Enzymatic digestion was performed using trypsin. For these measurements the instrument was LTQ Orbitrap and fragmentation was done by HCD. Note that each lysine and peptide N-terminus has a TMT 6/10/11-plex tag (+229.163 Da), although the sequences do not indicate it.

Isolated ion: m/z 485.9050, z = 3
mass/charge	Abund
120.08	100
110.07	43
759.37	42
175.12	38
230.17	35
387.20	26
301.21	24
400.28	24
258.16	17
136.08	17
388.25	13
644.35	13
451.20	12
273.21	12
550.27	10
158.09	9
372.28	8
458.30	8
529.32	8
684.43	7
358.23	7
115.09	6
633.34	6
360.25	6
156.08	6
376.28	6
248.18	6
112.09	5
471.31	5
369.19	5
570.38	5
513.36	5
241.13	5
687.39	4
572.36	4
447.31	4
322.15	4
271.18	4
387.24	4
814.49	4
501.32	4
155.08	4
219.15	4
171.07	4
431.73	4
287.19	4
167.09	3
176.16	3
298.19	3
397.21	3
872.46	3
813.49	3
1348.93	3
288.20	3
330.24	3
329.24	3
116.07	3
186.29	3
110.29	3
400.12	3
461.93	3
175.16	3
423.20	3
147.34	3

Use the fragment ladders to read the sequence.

From precursor m/z 485.9050 and charge 3+, the neutral mass comes to 1454.693 Da.

Stepping through the y ions from the C-terminus, beginning from water plus a proton (19.018):
y1 175.12: +156.10 = R
y2 322.15: +147.03 = M(+15.99)
y3 451.20: +129.05 = E
y4 550.27: +99.07 = V
The whole peptide (MH+) lies 905.43 above the last y ion, matching an unassigned stretch

b ions, from the N-terminus, starting at a proton (1.007):
b1 301.21: +300.20 = A with the terminal +229.16
b2 400.28: +99.07 = V
b3 529.32: +129.04 = E
b4 644.35: +115.03 = D
b5 759.37: +115.02 = D

b 759.37 plus y 550.27 differs from the neutral mass plus two protons by 147.07 = F

Result: AVEDDFVEM(+15.99)R, 1454.691 Da (calculated).

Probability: 0.99
Peak annotations: 112.09 imm R-NH3 | 120.08 imm F | 158.09 y1-NH3+ | 175.12 y1+ | 230.17 cleaved tag | 258.16 y2-CH4SO+ | 273.21 a1+ | 301.21 b1+ | 322.15 y2+ | 372.28 a2+ | 387.20 y3-CH4SO+ | 400.28 b2+ | 451.20 y3+ | 501.32 a3+ | 529.32 b3+ | 550.27 y4+ | 633.34 y5-CH4SO+ | 644.35 b4+ | 759.37 b5+